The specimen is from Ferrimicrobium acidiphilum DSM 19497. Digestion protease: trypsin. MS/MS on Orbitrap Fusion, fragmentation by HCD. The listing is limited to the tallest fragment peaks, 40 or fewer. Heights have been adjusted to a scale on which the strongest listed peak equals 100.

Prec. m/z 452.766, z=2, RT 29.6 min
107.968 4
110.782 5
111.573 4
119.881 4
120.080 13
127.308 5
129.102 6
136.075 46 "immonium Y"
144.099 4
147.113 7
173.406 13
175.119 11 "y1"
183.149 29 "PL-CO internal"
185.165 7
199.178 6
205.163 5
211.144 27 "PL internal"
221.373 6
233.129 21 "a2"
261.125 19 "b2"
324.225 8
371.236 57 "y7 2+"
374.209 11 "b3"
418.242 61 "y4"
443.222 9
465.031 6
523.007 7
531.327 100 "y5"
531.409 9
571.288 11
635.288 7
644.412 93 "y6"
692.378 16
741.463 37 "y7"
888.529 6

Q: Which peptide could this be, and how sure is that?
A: YPLIGSVR
Conf.: 99%
Next best: none in contention